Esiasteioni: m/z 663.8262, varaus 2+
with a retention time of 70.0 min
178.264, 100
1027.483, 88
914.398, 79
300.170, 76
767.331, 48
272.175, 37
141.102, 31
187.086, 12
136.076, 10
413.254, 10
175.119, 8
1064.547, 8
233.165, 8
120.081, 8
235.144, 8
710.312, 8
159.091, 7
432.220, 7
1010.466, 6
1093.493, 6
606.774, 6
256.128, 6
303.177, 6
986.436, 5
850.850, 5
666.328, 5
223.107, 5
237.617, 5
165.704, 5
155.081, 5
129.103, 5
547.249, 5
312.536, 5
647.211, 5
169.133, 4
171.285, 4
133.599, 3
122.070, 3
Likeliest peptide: LWLFGYDEQR (confidence 99%)
Elemental formula: C63H87N15O17
Theoretical neutral mass: 1325.6404 Da
Order not shown by the fragments: L1-W2
Peak labels:
175.119 → y1
303.177 → y2
432.220 → y3
547.249 → y4
710.312 → y5
767.331 → y6
914.398 → y7
1027.483 → y8
300.170 → b2
413.254 → b3
1010.466 → y8-NH3
272.175 → a2
120.081 → immonium F
136.076 → immonium Y
159.091 → immonium W

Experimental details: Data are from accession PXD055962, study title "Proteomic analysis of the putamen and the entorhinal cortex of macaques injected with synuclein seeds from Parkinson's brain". The protease used was trypsin. The fragmentation method was HCD, and the measurements were made on Orbitrap Fusion Lumos.